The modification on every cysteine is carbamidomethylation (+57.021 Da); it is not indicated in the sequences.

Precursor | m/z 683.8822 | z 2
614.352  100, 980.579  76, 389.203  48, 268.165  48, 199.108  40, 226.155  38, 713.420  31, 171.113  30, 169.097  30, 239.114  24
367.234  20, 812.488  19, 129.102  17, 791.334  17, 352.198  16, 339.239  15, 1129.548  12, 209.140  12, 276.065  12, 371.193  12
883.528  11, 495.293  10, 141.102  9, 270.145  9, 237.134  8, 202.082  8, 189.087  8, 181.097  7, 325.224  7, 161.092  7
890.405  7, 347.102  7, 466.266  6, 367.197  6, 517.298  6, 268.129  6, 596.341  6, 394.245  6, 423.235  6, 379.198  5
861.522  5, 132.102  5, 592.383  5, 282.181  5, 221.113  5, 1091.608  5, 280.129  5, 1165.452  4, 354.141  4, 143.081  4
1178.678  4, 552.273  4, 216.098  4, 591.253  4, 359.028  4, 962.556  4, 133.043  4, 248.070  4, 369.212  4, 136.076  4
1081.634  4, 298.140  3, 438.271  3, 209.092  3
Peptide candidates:
1) STPTPAVVPKPATT (confident, 99%)
Modified residues: none
Calculated mass: 1365.7504 Da
Peptide ends: one end was not made by the enzyme
Order not shown by the fragments: S1-T2, P11-A12
Interpreted peaks: [(141.102, "PA-CO internal"), (161.092, "a2"), (169.097, "PA internal"), (171.113, "AV internal"), (181.097, "TP-H2O internal"), (189.087, "b2"), (199.108, "TP internal"), (221.113, "y2"), (226.155, "PK internal"), (268.129, "b3-H2O"), (268.165, "PAV internal"), (270.145, "TPA internal"), (325.224, "VPK internal"), (367.197, "PTPA internal"), (367.234, "PAVV internal"), (369.212, "TPAV internal"), (371.193, "y4-H2O"), (389.203, "y4"), (394.245, "PKPA internal"), (466.266, "PTPAV internal"), (495.293, "PKPAT internal"), (517.298, "y5"), (592.383, "PAVVPK internal"), (596.341, "y6-H2O"), (614.352, "y6"), (713.420, "y7"), (812.488, "y8"), (883.528, "y9"), (980.579, "y10"), (1081.634, "y11"), (1178.678, "y12")]

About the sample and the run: The biological source of the sample is Caenorhabditis elegans. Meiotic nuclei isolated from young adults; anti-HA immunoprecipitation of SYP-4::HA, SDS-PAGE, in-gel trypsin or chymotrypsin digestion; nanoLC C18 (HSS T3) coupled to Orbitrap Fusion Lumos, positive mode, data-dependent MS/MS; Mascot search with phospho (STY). Sample details: strain: syp-4::ha(ie29); gfp::cosa-1(meIs8); genotype: HA-tagged SYP-4, GFP-tagged COSA-1; material: meiotic nuclei from germline; time: young adult (48 hours after L1); medium: peptone-enriched nematode growth medium with E. coli OP50; treatment: bait: anti-HA antibody (SYP-4::HA); extract: anti-HA immunoprecipitation, in-gel digestion. Proteins were subjected to digestion with chymotrypsin.